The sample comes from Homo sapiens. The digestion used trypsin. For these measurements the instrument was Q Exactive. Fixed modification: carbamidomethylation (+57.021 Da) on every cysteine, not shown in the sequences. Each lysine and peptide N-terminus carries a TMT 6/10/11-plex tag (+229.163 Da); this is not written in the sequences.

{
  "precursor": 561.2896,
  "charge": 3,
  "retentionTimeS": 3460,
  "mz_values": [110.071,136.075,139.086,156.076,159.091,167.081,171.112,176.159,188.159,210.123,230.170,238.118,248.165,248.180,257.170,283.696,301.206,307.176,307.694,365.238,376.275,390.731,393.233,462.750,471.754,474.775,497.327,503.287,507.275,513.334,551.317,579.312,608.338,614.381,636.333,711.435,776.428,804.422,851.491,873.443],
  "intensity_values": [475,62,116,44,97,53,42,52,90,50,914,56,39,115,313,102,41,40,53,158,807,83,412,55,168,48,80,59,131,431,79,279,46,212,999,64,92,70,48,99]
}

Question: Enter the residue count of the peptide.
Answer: 10 residues.

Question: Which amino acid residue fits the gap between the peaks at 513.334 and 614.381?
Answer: Gap of 101.047 observed, consistent with residue mass 101.048 for threonine (T).

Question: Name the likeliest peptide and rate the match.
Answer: YWGPAS(ph)PTHK
Probability correct: 0.99

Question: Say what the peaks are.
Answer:
376.275 → y1
513.334 → y2
257.170 → y2^2
614.381 → y3
307.694 → y3^2
711.435 → y4
393.233 → b1
579.312 → b2
636.333 → b3
804.422 → b5
390.731 → y5-98^2
851.491 → y6-98
474.775 → y7-98^2
503.287 → y8-98^2
873.443 → b6-98
365.238 → a1
551.317 → a2
608.338 → a3
776.428 → a5
110.071 → immonium H
136.075 → immonium Y
159.091 → immonium W
230.170 → tag ion